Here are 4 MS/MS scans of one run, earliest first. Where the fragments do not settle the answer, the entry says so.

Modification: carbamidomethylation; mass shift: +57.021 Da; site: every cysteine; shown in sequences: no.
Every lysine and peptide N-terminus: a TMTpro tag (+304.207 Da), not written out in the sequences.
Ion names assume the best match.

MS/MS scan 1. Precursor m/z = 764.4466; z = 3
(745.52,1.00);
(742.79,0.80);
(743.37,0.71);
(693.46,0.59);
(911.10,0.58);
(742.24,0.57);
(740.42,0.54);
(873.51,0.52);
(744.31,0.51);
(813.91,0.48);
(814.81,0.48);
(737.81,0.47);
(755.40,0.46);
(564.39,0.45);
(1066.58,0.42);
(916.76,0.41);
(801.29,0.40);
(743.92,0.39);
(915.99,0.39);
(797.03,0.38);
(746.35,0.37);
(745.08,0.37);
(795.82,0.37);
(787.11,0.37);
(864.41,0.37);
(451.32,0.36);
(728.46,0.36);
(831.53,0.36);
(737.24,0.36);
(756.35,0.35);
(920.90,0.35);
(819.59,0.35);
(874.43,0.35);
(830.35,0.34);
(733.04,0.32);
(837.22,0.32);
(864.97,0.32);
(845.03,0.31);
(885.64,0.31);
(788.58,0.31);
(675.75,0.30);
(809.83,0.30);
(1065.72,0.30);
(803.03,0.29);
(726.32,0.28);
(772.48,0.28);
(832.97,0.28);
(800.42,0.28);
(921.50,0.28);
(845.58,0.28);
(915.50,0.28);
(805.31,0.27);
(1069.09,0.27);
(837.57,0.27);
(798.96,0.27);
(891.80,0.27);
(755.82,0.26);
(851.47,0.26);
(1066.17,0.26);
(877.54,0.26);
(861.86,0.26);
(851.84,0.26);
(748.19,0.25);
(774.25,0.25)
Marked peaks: y1 (451.32), y2 (564.39), y3 (693.46), b4 (745.52), b4 iso1 (746.35), y10^2 (774.25), b11^2 (800.42), y4 (830.35), y11^2 (831.53), a5 (845.58), b12^2 (864.41), b5 (873.51), b5 iso1 (874.43), b13^2 (920.90)
Assignment: LVLN(+0.98)QPLQSYHELK
Confidence: leaning, 75%
Competing matches: LVLNQ(+0.98)PLQSYHELK (doubtful, 20%)
Localization is not certain.
Observed mass: 2290.318 Da

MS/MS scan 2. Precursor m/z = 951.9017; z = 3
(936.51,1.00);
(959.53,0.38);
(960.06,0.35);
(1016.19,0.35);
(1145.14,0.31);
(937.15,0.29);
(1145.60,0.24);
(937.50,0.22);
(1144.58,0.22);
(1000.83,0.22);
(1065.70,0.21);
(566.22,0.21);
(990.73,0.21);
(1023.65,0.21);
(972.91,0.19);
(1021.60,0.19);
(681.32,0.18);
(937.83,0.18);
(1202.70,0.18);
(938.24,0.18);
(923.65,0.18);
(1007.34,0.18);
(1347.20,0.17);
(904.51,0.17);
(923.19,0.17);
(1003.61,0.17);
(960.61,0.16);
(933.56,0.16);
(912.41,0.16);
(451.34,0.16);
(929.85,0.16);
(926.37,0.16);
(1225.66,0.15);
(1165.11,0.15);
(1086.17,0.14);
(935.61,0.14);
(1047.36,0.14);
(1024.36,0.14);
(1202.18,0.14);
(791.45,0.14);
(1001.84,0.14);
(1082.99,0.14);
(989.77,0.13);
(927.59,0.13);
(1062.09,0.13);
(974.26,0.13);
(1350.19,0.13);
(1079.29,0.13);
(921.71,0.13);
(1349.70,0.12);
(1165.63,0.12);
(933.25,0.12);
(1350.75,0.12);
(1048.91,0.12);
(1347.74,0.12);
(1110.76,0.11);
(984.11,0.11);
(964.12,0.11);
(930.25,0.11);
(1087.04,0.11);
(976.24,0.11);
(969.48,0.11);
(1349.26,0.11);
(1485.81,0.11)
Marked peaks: y1 (451.34), y2 (566.22), y3 (681.32), b5 (791.45), b6 (904.51), y6 (936.51), b12^2 (959.53), b16^2 (1145.14), b8 (1145.60), b17^2 (1202.18), y17^2 (1225.66), b11 (1485.81)
Assignment: VTTANILQLQVKPSAN(+0.98)DK
Confidence: confident, 99%
Competing matches: n/a
Theoretical neutral mass: 2852.6793 Da | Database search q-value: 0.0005 | Observed mass: 2852.683 Da

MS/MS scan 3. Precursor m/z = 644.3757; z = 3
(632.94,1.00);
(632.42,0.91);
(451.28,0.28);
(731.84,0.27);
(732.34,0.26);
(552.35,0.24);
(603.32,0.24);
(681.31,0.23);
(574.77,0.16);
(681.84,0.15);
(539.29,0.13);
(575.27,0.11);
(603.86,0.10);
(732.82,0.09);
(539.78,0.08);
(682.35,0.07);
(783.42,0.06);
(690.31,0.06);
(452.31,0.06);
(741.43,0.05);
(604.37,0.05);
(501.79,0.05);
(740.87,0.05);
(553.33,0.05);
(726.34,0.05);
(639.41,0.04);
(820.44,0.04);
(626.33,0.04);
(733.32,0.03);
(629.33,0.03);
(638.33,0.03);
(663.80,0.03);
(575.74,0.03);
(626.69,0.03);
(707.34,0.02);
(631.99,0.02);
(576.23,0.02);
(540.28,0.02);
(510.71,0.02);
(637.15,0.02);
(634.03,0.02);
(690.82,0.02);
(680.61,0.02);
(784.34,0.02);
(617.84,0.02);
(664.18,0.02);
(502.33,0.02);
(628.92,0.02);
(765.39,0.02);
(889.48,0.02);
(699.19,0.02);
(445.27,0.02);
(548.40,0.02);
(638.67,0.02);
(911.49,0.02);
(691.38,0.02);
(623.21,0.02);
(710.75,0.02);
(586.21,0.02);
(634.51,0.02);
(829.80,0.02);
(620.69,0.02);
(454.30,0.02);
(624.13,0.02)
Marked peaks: y1 (451.28), y1 iso1 (452.31), b8^2 (539.29), y2 (552.35), y2 iso1 (553.33), b9^2 (574.77), b10^2 (603.32), y3 (639.41), b12-H2O^2 (681.31), b4 (707.34), y4 (726.34), b13-H2O^2 (731.84), y5 (783.42), y5 iso1 (784.34), b5 (820.44)
Assignment: SLAMLSLGAGSSTK
Confidence: fairly confident, 90%
Competing matches: n/a
Theoretical neutral mass: 1930.1054 Da | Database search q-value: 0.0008 | Observed mass: 1930.105 Da | Cleavage: one end was not made by the enzyme

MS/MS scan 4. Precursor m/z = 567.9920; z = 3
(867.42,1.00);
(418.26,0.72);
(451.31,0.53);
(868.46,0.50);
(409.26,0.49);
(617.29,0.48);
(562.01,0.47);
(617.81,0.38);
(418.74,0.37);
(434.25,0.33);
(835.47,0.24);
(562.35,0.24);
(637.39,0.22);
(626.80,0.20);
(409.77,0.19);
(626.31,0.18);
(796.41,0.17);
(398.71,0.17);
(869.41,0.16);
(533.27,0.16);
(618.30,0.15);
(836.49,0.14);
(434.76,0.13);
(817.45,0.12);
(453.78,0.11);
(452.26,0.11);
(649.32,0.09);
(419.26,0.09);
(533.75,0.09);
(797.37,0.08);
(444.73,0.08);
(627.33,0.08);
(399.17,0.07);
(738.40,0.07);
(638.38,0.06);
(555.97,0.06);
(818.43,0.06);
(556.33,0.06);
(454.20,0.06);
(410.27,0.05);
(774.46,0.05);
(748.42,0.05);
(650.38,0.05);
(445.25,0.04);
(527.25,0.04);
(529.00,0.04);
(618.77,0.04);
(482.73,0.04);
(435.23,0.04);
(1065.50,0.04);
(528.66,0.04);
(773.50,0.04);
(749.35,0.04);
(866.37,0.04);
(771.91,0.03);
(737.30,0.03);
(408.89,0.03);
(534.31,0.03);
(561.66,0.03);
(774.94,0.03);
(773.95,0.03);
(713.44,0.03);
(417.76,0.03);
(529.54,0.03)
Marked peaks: b4^2 (398.71), y4^2 (418.26), b5^2 (434.25), y1 (451.31), y1 iso1 (452.26), y5^2 (453.78), b6^2 (482.73), y6^2 (527.25), b7^2 (533.27), prec-H2O^3 (562.01), b8-H2O^2 (617.29), b8^2 (626.80), y2 (637.39), y2 iso1 (638.38), b3 (649.32), b3 iso1 (650.38), y3 (738.40), b4 (796.41), b4 iso1 (797.37), y4-H2O (817.45), y4 (835.47), y4 iso1 (836.49), b5 (867.42), b5 iso1 (868.46), b7 (1065.50)
Assignment: CIAFAPTWK
Confidence: confident, 99%
Competing matches: n/a
Theoretical neutral mass: 1700.9569 Da | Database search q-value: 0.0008 | Observed mass: 1700.954 Da | Cleavage: one end was not made by the enzyme

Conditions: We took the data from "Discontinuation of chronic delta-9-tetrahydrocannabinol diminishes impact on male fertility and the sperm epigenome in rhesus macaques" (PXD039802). The sample was obtained from Macaca mulatta. Sample conditions: run type: fraction series; material: seminal fluid; mixed conditions: pre-THC, moderate THC, heavy THC and post-discontinuation samples plus pooled reference. The proteins were cleaved with trypsin. The mass spectrometer used for acquisition was Orbitrap Fusion. Fragment tolerance: 0.5 m/z.